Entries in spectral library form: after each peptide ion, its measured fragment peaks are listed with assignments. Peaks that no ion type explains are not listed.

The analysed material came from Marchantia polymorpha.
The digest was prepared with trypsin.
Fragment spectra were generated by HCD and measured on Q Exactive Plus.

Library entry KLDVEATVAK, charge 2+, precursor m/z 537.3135
101.108;8 a1
129.102;100 y1-H2O
130.086;14 y1-NH3
147.112;26 y1
200.139;10 y2-H2O
218.149;20 y2
242.186;6 b2
317.218;7 y3
357.214;5 b3
418.264;5 y4
489.303;5 y5
528.802;13 prec-NH3²⁺
618.344;8 y6
656.357;4 b6
717.415;11 y7
739.404;5 b7-H2O
757.401;6 b7
832.439;40 y8
856.472;6 b8
927.521;6 b9
945.523;26 y9
Confidence in the match: near certain, 99%

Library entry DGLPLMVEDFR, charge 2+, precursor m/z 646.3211
120.080;8 imm. F
158.092;2 y1-NH3
173.055;9 b2
175.118;6 y1
183.148;55 int(LP-CO)
211.143;45 int(LP)
231.116;2 int(MV)
245.132;2 int(LM)
258.144;11 a3
286.138;11 b3
305.160;3 y2-NH3
322.186;61 y2
342.183;14 int(PLM)
355.196;2 a4
383.190;5 b4
437.213;8 y3
441.253;4 int(PLMV)
475.184;2 int(MVED)
496.275;2 b5
503.753;55 y8²⁺
566.256;15 y4
665.322;34 y5
685.321;10 int(PLMVED)
796.362;82 y6
909.447;29 y7
989.473;2 y8-NH3
1006.499;100 y8
Confidence in the match: near certain, 99%

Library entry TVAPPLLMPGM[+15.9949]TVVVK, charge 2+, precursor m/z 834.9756
129.102;3 y1-H2O
130.086;2 y1-NH3
141.102;5 int(AP-CO)
147.112;6 y1
169.097;5 int(AP)
173.128;7 a2
183.149;1 int(PL-CO)
201.123;10 b2
211.143;2 int(PL)
246.180;4 y2
254.149;1 b3-H2O
266.149;2 int(APP)
272.160;4 b3
308.196;5 int(PPL)
324.227;2 int(PLL)
345.249;2 y3
369.215;1 b4
379.233;2 int(APPL)
421.280;5 int(PPLL)
552.320;6 int(PPLLM)
601.302;2 int(PGM[+15.9949]TVV)
650.870;5 y12²⁺
667.398;27 y13-CH4SO²⁺
692.432;3 b7
699.397;100 y13²⁺
734.917;2 y14²⁺
782.476;5 y8-CH4SO
823.478;2 b8
846.473;21 y8
913.515;3 y9-CH4SO
977.514;10 y9
1026.604;2 y10-CH4SO
1090.598;6 y10
1203.688;2 y11
1236.736;4 y12-CH4SO
1300.735;13 y12
1333.784;2 y13-CH4SO
1397.787;5 y13
Confidence in the match: near certain, 99%